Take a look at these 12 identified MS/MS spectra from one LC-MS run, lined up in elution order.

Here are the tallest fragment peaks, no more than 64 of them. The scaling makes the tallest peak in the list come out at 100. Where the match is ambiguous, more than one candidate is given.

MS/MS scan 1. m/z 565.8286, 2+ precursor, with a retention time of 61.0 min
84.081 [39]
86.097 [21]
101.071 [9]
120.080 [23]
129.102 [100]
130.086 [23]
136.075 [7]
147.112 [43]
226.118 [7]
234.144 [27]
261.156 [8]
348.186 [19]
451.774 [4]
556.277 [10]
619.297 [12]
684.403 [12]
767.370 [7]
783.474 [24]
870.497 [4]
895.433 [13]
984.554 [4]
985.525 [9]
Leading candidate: IDRLSVVSNK
Match confidence: 99%
Modified residues: none; Intensity explained: 71%; Cleavages seen: 5 of 9; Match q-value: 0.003; Measured neutral mass: 1129.643 Da
Fragment matches:
147.112,y1
261.156,y2
348.186,y3
451.774,y8++
684.403,b6
783.474,b7
870.497,b8
984.554,b9
129.102,y1-H2O
130.086,y1-NH3
84.081,imm K-NH3
86.097,imm L/I

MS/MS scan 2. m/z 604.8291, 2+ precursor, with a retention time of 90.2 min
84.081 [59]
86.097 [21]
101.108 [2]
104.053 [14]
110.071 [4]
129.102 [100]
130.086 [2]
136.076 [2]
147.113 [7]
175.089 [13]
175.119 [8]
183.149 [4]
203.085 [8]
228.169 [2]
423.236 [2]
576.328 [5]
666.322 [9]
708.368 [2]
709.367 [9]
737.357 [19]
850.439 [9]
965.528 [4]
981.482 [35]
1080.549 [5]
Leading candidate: KVMLAAGDTFR
Match confidence: 99%
Modified residues: none; Intensity explained: 53%; Cleavages seen: 7 of 10; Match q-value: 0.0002; Measured neutral mass: 1207.644 Da
Fragment matches:
175.119,y1
423.236,y3
666.322,y6
737.357,y7
850.439,y8
981.482,y9
1080.549,y10
228.169,b2
101.108,a1
84.081,imm K-NH3
86.097,imm L/I
104.053,imm M

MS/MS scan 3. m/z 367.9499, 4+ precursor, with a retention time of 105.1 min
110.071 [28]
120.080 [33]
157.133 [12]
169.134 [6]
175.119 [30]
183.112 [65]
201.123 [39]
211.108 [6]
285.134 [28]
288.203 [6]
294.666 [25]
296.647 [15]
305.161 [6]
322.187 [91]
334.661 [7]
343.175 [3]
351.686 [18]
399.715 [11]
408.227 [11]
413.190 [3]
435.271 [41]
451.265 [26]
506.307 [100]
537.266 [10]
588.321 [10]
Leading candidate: FHQQLLNHYLR
Match confidence: 99%
Modified residues: none; Intensity explained: 37%; Cleavages seen: 8 of 10; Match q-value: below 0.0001; Measured neutral mass: 1467.770 Da
Fragment matches:
175.119,y1
288.203,y2
451.265,y3
588.321,y4
294.666,y4++
351.686,y5++
408.227,y6++
285.134,b2
413.190,b3
343.175,y5-NH3++
399.715,y6-NH3++
110.071,imm H
120.080,imm F

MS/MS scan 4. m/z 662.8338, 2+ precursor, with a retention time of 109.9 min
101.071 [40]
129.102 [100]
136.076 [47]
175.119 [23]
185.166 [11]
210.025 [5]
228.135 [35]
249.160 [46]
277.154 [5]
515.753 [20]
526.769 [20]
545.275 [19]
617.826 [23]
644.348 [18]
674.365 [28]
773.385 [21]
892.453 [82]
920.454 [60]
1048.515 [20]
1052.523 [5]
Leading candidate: LYQFEVNQQR
Match confidence: 99%
Modified residues: none; Intensity explained: 51%; Cleavages seen: 6 of 9; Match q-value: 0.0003; Measured neutral mass: 1323.653 Da
Fragment matches:
175.119,y1
545.275,y4
644.348,y5
773.385,y6
920.454,y7
1048.515,y8
277.154,b2
515.753,y8-H2O++
249.160,a2
101.071,imm Q
136.076,imm Y

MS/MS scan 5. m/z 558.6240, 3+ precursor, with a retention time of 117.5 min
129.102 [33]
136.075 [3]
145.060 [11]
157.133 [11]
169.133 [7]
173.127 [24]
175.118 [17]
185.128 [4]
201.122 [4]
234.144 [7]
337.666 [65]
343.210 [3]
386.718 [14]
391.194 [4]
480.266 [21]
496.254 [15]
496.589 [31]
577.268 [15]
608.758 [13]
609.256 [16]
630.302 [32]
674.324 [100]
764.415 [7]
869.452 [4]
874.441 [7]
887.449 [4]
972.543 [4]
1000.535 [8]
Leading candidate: GKREESISLPWSER
Match confidence: 90%
Modified residues: none; Intensity explained: 53%; Cleavages seen: 6 of 13; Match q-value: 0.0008; Measured neutral mass: 1672.850 Da
Fragment matches:
175.118,y1
391.194,y3
577.268,y4
674.324,y5
337.666,y5++
874.441,y7
887.449,b8
1000.535,b9
869.452,b8-H2O
972.543,a9
173.127,internal SI-CO
201.122,internal SI

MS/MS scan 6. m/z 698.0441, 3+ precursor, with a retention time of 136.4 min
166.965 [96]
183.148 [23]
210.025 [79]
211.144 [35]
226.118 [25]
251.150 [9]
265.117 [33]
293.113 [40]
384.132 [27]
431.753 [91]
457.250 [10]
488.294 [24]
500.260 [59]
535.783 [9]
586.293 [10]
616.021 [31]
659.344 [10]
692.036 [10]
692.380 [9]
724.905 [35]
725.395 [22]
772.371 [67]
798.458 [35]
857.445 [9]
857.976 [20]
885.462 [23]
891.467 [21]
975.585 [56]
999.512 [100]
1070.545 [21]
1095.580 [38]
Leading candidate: MDHLVLTVIAPDKAGQVER
Match confidence: 90%
Modified residues: none; Intensity explained: 31%; Cleavages seen: 7 of 18; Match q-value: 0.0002; Measured neutral mass: 2091.110 Da
Fragment matches:
659.344,y6
999.512,y9
500.260,y9++
1070.545,y10
535.783,y10++
692.380,y13++
798.458,y15++
616.021,y17+++
384.132,b3
891.467,b8-H2O
692.036,precursor-H2O+++

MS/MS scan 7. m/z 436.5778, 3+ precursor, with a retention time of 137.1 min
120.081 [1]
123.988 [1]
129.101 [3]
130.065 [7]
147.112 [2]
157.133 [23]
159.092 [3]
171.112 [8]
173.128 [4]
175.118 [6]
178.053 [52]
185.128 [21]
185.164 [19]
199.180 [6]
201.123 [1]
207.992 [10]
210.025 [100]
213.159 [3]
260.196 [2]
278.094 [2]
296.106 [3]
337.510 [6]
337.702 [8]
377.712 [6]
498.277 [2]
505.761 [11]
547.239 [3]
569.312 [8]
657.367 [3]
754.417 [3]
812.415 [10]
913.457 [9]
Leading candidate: ALLPTGWASHVR
Match confidence: 99%
Modified residues: none; Intensity explained: 28%; Cleavages seen: 7 of 11; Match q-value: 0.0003; Measured neutral mass: 1306.712 Da
Fragment matches:
175.118,y1
498.277,y4
569.312,y5
812.415,y7
913.457,y8
505.761,y9++
337.510,y9+++
185.128,b2
157.133,a2
159.092,imm W

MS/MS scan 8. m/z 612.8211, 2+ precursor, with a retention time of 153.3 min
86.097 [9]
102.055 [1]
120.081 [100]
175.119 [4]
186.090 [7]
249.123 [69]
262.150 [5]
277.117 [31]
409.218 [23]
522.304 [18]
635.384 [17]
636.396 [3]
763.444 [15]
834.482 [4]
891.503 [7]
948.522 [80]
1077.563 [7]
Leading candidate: FEGGAQLIFSR
Match confidence: 99%
Modified residues: none; Intensity explained: 98%; Cleavages seen: 10 of 10; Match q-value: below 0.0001; Measured neutral mass: 1223.628 Da
Fragment matches:
175.119,y1
262.150,y2
409.218,y3
522.304,y4
635.384,y5
763.444,y6
834.482,y7
891.503,y8
948.522,y9
1077.563,y10
277.117,b2
249.123,a2
86.097,imm L/I
102.055,imm E
120.081,imm F

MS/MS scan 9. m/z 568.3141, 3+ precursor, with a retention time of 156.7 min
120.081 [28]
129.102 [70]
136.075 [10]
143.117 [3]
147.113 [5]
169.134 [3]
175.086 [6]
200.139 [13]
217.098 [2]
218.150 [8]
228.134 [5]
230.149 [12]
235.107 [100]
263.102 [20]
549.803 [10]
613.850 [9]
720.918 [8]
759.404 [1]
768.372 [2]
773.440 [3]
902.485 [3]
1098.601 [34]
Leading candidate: DFLTKPVEEEALIAK
Match confidence: 99%
Modified residues: none; Intensity explained: 91%; Cleavages seen: 7 of 14; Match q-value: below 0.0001; Measured neutral mass: 1701.920 Da
Fragment matches:
147.113,y1
218.150,y2
773.440,y7
902.485,y8
1098.601,y10
549.803,y10++
613.850,y11++
720.918,y13++
263.102,b2
129.102,y1-H2O
200.139,y2-H2O
235.107,a2
230.149,internal TK
120.081,imm F

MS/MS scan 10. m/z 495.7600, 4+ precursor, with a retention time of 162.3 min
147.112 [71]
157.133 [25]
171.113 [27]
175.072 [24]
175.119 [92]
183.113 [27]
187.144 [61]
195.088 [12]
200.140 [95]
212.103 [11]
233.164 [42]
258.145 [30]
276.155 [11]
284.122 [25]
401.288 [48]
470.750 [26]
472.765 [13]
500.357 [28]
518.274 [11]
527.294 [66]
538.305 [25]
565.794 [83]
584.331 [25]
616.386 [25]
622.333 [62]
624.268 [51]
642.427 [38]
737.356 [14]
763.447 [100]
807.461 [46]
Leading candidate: DSGHINLLGEHSIAFIEK
Match confidence: 90%
Modified residues: none; Intensity explained: 33%; Cleavages seen: 7 of 17; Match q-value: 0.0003; Measured neutral mass: 1979.011 Da
Fragment matches:
147.112,y1
276.155,y2
807.461,y7
472.765,y8++
565.794,y10++
622.333,y11++
624.268,b6
737.356,b7
258.145,y2-H2O
175.072,a2

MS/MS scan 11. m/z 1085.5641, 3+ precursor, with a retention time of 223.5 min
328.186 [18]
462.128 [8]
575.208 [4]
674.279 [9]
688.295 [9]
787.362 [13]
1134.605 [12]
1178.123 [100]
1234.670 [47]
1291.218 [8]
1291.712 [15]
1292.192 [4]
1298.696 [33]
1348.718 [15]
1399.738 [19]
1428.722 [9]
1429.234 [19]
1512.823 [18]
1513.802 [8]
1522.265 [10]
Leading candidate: LVDAC[Carbamidomethyl]DLISNDATLQIITPKDEEGLEIIR
Match confidence: 90%
Modified residues: carbamidomethylation on C5; Intensity explained: 85%; Cleavages seen: 10 of 28; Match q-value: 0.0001; Measured neutral mass: 3253.670 Da
Fragment matches:
1298.696,y11
1399.738,y12
1512.823,y13
1134.605,y20++
1178.123,y21++
1234.670,y22++
1348.718,y24++
1428.722,y25++
328.186,b3
674.279,b6
787.362,b7
462.128,internal DAC[Carbamidomethyl]D
1429.234,y25++ isotope

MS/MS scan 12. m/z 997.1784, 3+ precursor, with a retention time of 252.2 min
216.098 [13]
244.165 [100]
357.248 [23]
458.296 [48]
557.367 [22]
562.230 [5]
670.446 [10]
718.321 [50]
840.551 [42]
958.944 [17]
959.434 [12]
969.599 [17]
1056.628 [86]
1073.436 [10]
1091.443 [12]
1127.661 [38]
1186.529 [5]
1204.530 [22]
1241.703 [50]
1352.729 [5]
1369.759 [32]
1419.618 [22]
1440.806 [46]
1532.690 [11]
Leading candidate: FM[Oxidation]GPEGVGNDSISQIAQNASEGLLVTLPK picked at isotope +1
Match confidence: 90%
Modified residues: oxidation on M2; Intensity explained: 76%; Cleavages seen: 12 of 28; Measured neutral mass: 2988.513 Da (M+1 peak)
Fragment matches:
244.165,y2
357.248,y3
458.296,y4
557.367,y5
670.446,y6
840.551,y8
969.599,y9
1056.628,y10
1127.661,y11
1241.703,y12
1369.759,y13
1440.806,y14
1352.729,y13-NH3
216.098,internal SQ

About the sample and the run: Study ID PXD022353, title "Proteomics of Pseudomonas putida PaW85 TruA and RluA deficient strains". The sample material stems from Pseudomonas putida KT2440. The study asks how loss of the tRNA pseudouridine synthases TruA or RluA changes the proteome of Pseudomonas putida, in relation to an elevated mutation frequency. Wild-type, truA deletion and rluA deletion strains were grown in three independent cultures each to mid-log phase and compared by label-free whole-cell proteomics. Recorded for this sample: strain: PaW85 (KT2440 isogenic); material: whole cells; genotype: rluA deletion; medium: M9 glucose + casamino acids; time: mid-log phase. Digested with trypsin. Spectra were acquired on LTQ Orbitrap XL.